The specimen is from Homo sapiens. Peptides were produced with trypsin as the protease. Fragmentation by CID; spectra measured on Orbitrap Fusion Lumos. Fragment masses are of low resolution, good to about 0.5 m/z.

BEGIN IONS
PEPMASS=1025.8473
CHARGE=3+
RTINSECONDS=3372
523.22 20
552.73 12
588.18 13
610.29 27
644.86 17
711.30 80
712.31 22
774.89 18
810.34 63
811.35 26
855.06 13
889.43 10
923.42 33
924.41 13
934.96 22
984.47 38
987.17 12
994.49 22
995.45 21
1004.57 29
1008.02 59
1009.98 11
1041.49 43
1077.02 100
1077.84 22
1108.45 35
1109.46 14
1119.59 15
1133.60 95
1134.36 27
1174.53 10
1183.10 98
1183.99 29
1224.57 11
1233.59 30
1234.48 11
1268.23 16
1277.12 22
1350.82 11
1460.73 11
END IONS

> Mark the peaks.
- y2, 523.22
- y3, 610.29
- y4, 711.30
- y5, 810.34
- y6, 923.42
- y7, 994.49
- y8, 1108.45
- b7++, 552.73
- b8++, 588.18
- b9++, 644.86
- b11++, 774.89
- b12++, 855.06
- b13++, 934.96
- b14++, 984.47
- b15++, 1041.49
- b16++, 1077.02
- b17++, 1133.60
- b18++, 1183.10
- b19++, 1233.59
- b20++, 1277.12
- b21++, 1350.82
- b19-H2O++, 1224.57
- b18-NH3++ or b18-H2O++, 1174.53
- y4 M+1, 712.31
- y5 M+1, 811.35
- y6 M+1, 924.41
- y8 M+1, 1109.46

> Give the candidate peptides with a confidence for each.
- [+229.1629]-REC[+57.0215]NSVEALMEC[+57.0215]C[+57.0215]VNALVTSFK[+229.1629]: 99%

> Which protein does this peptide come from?
Cullin-5 (CUL5, Q93034), residues 253 to 274.